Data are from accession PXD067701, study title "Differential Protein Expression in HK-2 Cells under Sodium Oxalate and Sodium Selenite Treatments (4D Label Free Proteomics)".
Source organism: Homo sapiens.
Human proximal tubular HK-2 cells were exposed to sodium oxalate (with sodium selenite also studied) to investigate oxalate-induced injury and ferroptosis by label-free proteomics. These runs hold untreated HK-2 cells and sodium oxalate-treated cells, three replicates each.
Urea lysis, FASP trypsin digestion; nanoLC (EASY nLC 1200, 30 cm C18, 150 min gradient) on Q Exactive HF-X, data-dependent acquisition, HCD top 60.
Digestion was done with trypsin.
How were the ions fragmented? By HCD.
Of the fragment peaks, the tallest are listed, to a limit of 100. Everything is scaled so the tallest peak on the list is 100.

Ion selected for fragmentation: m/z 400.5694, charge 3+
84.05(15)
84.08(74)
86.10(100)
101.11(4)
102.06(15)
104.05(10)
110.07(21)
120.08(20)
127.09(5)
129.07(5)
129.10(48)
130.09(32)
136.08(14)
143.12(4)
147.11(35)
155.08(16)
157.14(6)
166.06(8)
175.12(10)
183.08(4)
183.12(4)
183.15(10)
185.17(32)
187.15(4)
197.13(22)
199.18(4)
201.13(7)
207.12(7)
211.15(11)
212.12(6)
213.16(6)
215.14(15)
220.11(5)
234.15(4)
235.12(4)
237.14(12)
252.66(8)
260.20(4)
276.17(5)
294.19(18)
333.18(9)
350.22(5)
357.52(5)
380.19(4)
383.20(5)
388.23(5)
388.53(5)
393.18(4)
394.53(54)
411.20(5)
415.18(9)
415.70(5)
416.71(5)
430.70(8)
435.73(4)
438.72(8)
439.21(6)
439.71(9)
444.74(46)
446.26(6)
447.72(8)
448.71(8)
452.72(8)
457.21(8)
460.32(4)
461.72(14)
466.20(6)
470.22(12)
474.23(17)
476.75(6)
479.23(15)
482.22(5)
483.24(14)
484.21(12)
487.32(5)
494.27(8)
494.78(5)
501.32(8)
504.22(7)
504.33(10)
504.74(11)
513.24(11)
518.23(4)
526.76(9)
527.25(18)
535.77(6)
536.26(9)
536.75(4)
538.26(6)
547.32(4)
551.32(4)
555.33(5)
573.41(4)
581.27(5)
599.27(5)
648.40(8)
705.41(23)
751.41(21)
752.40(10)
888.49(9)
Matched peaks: 84.05 Imm-E-H2O, 84.08 Imm-K-NH3, 86.10 Imm-L/I, 101.11 Imm-K, 102.06 Imm-E, 110.07 Imm-H, 120.08 Imm-F, 129.10 y1-H2O, 130.09 y1-NH3, 147.11 y1, 185.17 a2, 213.16 b2, 333.18 y3, 350.22 int(IVH), 435.73 y8-H2O^2+, 444.74 y8^2+, 446.26 y4, 494.27 y9^2+, 547.32 y5, 751.41 y7, 888.49 y8
Proposed sequence: VIVHGFTLGEK (prob. 99%)
Modified residues: none; Backbone bonds with an ion: 7 of 10; Protein's organism: Homo sapiens; Precursor neutral mass: 1198.686 Da